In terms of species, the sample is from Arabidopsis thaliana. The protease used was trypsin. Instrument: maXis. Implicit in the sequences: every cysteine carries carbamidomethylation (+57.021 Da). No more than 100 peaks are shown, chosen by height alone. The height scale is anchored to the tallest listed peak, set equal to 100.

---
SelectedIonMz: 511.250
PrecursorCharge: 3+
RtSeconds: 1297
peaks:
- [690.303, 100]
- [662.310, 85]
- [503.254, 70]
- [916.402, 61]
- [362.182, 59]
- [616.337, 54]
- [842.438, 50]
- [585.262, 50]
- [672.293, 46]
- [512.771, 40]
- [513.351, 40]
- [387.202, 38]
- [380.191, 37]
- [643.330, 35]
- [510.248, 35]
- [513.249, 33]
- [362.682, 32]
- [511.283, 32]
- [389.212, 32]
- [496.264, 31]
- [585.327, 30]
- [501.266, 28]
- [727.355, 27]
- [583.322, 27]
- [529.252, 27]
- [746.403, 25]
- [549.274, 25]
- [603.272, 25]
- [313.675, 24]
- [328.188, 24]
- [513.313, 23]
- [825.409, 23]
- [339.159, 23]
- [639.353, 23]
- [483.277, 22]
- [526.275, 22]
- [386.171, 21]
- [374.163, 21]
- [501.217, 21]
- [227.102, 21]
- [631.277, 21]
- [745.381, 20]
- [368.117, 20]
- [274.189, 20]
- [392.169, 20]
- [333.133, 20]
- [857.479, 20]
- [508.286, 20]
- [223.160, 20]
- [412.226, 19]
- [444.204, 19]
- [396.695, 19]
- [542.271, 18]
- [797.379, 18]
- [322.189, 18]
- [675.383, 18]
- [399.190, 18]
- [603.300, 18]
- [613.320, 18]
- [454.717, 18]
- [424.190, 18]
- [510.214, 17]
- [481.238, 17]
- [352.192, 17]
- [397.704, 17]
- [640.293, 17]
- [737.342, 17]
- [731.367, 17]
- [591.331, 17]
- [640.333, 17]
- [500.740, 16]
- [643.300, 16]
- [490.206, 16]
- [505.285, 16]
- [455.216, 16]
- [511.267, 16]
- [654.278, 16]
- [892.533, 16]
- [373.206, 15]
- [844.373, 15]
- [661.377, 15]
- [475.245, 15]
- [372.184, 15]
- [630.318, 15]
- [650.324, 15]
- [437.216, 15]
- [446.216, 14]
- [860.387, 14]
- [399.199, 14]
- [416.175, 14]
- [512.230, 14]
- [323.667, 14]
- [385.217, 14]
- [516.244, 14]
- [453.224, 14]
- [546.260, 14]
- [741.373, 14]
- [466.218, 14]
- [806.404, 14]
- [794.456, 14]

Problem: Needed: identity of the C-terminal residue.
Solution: Arginine (R).

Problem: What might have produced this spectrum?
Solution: RTEESSPEINVDR [0.99]

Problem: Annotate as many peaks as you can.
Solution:
mz,ion
372.18,y3-NH3
387.20,b3
389.21,y3
503.25,y4
516.24,b4
585.26,b5-H2O
603.27,b5
616.34,y5
662.31,a6
672.29,b6-H2O
690.30,b6
745.38,y6
825.41,y7-NH3
842.44,y7
916.40,b8

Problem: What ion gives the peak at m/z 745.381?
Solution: m/z 745.381 = y6; the last 6 residues (EINVDR), charge 1+.

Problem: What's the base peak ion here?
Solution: The peak at m/z 690.303 is the ion b6, which here means the first 6 residues (RTEESS), charge 1+.

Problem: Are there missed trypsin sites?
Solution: 1; cleavage was missed after R1.

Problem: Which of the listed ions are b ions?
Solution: b3, b4, b5, b6 and b8.